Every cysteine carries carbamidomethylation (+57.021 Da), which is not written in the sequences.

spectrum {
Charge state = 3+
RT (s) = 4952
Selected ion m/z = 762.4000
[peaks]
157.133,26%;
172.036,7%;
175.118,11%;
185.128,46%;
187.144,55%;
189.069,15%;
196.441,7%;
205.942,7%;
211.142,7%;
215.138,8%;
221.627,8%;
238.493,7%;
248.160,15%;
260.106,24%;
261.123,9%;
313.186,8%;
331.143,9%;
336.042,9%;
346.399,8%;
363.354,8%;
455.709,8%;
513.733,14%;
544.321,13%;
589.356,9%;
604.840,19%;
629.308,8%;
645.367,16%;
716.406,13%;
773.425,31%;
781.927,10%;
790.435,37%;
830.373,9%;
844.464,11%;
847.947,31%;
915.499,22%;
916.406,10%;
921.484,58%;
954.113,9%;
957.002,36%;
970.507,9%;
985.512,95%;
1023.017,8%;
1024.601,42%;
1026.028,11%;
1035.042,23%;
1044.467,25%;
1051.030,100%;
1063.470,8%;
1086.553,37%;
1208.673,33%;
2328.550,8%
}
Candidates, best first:
  IAMGAFDNTRPPVAAGATGLAQR, 99%
Modifications: none; Formula: C98H161N31O30S; Backbone bonds with an ion: 15 of 22; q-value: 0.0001; Protein: Medium-chain specific acyl-CoA dehydrogenase, mitochondrial (ACADM, A0A671WIF2); Protein positions: 293-315; Order not fixed by the main ion series: N8-R10, P11-V13, G19-Q22
Identified fragments: y21^2+ = 1051.030; y20^2+ = 985.512; y18^2+ = 921.484; b2 = 185.128; y16^2+ = 790.435; y22^2+ = 1086.553; y19^2+ = 957.002; y13 = 1208.673; y8 = 773.425; y17^2+ = 847.947; a2 = 157.133; internal-AMG = 260.106; y10 = 915.499; y13^2+ = 604.840; y6 = 645.367; internal-MG = 189.069; y7 = 716.406; y5 = 544.321; y9 = 844.464; y1 = 175.118; y16-17^2+ = 781.927; internal-AMGA = 331.143; internal-LAQ = 313.186

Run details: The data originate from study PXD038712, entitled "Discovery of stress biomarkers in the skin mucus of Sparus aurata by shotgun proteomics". The biological material was derived from Sparus aurata. Sample details: material: skin mucus; treatment: hypoxia. Protease: trypsin. Acquired on Q Exactive.